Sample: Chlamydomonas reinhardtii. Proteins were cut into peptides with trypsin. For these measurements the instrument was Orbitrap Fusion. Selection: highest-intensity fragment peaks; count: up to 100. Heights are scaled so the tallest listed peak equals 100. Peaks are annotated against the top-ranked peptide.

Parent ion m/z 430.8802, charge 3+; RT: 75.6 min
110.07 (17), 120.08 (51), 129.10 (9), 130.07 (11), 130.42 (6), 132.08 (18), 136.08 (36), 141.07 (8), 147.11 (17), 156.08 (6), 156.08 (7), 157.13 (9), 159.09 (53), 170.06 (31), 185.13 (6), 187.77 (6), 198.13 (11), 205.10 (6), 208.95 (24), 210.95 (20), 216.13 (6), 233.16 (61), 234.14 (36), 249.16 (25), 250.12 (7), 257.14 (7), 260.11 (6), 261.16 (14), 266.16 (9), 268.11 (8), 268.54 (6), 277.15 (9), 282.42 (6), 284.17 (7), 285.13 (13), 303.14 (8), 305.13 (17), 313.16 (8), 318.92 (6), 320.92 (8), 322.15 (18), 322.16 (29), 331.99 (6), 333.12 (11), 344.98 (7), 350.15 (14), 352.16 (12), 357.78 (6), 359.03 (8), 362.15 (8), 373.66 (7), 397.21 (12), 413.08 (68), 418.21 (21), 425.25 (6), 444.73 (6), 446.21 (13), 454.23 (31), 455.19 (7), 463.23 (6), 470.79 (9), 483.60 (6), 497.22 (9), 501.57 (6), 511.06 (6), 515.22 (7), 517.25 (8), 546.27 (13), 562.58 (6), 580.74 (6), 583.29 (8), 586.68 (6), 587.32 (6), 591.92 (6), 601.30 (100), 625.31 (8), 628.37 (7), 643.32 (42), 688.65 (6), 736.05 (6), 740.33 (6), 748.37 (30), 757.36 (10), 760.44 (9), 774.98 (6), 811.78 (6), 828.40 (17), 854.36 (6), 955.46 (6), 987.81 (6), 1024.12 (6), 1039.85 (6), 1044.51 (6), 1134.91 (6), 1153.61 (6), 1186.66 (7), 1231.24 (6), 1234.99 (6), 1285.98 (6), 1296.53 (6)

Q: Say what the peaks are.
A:
m/z 147.11: y1
m/z 284.17: y2
m/z 546.27: y4
m/z 643.32: y5
m/z 322.16: y5^2
m/z 757.36: y6
m/z 828.40: y7
m/z 350.15: b2
m/z 463.23: b3
m/z 129.10: y1-H2O
m/z 266.16: y2-H2O
m/z 625.31: y5-H2O
m/z 313.16: y5-H2O^2
m/z 740.33: y6-NH3
m/z 322.15: a2
m/z 497.22: internal PDFH
m/z 110.07: immonium H
m/z 120.08: immonium F
m/z 136.08: immonium Y
m/z 159.09: immonium W

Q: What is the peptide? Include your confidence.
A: WYLANPDFHK - 99%

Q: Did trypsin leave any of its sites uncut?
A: No, none.

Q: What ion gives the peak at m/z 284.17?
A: Ion: y2. m/z: 284.17. Corresponds to the last 2 residues (HK), charge 1+.